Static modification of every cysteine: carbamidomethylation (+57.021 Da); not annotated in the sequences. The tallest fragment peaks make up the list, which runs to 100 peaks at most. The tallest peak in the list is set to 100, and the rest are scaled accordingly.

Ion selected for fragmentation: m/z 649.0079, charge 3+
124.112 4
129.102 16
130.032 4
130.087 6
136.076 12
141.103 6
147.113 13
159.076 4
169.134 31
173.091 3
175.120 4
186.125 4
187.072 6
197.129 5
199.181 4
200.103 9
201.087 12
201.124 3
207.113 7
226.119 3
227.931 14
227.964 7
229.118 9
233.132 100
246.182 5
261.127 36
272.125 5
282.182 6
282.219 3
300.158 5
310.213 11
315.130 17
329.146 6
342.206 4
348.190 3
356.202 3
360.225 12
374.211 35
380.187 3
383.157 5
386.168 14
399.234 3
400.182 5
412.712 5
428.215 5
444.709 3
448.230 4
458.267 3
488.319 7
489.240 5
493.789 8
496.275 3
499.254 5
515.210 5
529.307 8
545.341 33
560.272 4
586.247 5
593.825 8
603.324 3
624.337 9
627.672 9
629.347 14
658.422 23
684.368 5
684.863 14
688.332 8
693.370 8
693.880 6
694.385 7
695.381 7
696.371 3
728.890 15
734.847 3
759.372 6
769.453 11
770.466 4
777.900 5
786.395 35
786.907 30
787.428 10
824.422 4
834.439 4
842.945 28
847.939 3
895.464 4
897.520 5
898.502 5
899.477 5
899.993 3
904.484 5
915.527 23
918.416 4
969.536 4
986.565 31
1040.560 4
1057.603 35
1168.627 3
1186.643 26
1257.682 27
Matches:
* M[Oxidation]LIDAQAEAAEQLGKNVK [0.99]
Molecular formula: C82H141N23O29S
Calculated mass: 1943.9986 Da
Explained intensity: 72%
Neutral mass: 1944.002 Da
Order not fixed by the main ion series: M1-L2, E11-Q12
Assigned peaks: 147.113 [y1], 246.182 [y2], 360.225 [y3], 488.319 [y4], 545.341 [y5], 658.422 [y6], 915.527 [y8], 458.267 [y8++], 986.565 [y9], 493.789 [y9++], 1057.603 [y10], 529.307 [y10++], 1186.643 [y11], 593.825 [y11++], 1257.682 [y12], 629.347 [y12++], 693.370 [y13++], 728.890 [y14++], 842.945 [y16++], 261.127 [b2], 374.211 [b3], 489.240 [b4], 560.272 [b5], 688.332 [b6], 759.372 [b7], 129.102 [y1-H2O], 130.087 [y1-NH3], 769.453 [y7-NH3], 897.520 [y8-H2O], 898.502 [y8-NH3], 969.536 [y9-NH3], 1168.627 [y11-H2O], 684.368 [y13-H2O++], 684.863 [y13-NH3++], 777.900 [y15-NH3++], 834.439 [y16-NH3++], 197.129 [b2-CH4SO], 310.213 [b3-CH4SO], 356.202 [b3-H2O], 496.275 [b5-CH4SO], 624.337 [b6-CH4SO], 233.132 [a2], 627.672 [prec-CH4SO+++], 159.076 [int DA-CO], 173.091 [int AE-CO], 186.125 [int GK], 187.072 [int DA], 200.103 [int AQ], 201.087 [int AE], 201.124 [int ID-CO], 229.118 [int ID], 272.125 [int AEA], 300.158 [int IDA], 315.130 [int DAQ], 329.146 [int QAE], 386.168 [int DAQA], 399.234 [int GKNV], 400.182 [int AQAE], 428.215 [int IDAQ]

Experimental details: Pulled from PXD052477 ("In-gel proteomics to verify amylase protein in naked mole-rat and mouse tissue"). The study covers Mus musculus and Heterocephalus glaber. The study asks how naked mole-rat hearts handle glycogen under anoxia and whether amylase protein is present in naked mole-rat and mouse organs. Heart, liver and brain homogenates from both species were separated by SDS-PAGE, and bands in the expected amylase size ranges were excised and analysed by proteomics to verify amylase. Recorded for this sample: extract: in-gel tryptic digest. The enzyme used for digestion was trypsin. Fragmentation by HCD; spectra measured on Orbitrap Exploris 480.